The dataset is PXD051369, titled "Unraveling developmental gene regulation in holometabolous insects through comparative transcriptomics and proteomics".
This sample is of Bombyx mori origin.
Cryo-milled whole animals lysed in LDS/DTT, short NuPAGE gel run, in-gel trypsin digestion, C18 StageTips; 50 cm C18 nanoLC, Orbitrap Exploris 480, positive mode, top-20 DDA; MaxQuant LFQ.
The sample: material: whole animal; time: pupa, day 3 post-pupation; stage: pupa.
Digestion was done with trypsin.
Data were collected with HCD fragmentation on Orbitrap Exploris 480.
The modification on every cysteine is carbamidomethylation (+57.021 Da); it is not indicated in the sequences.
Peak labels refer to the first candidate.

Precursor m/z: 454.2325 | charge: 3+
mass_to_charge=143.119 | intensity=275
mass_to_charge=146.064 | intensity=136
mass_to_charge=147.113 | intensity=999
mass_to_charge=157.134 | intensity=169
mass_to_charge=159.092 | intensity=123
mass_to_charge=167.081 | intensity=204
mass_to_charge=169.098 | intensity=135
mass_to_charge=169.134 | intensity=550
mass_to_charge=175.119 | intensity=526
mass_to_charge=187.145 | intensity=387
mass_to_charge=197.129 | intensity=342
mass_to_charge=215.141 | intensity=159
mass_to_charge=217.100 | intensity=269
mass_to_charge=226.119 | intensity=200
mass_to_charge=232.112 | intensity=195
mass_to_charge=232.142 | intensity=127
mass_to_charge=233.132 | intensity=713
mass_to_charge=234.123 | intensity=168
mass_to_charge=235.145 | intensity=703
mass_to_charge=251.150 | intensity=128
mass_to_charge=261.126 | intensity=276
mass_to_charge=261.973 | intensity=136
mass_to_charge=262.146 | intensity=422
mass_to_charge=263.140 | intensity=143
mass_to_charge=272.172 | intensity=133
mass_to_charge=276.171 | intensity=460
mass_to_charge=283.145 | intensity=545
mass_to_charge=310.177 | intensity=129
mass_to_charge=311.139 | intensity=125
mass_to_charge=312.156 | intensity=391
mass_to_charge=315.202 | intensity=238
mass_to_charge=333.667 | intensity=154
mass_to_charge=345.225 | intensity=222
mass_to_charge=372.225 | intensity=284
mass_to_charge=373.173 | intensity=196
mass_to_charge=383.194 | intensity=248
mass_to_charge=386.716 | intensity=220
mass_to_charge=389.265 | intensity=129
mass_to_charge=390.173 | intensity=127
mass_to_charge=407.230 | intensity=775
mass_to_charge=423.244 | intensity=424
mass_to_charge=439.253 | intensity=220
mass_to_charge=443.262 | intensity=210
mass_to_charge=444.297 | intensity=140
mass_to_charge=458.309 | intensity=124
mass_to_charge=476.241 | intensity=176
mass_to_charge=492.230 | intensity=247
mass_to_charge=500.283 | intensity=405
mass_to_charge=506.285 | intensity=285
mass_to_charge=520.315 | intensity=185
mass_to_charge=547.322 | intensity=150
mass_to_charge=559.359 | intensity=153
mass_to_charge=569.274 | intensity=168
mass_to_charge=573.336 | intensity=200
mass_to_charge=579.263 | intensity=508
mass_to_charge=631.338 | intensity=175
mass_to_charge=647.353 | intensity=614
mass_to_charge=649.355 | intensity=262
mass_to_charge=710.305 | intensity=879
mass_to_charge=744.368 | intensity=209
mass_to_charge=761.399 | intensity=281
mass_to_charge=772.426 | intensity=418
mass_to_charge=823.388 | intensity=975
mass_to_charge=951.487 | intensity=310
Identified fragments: 147.113 y1 +K; 492.230 y4 +TED; 579.263 y5 +S; 710.305 y6 +M; 823.388 y7 +I; 951.487 y8 +K; 476.241 y8++; 263.140 b2 +VY; 373.173 y3-H2O; 235.145 a2
Putative IDs:
1) VYFKIMSTEDK (confidence 99%)
Modified residues: none
Chemical formula: C62H97N13O19S
Monoisotopic mass: 1359.6744 Da
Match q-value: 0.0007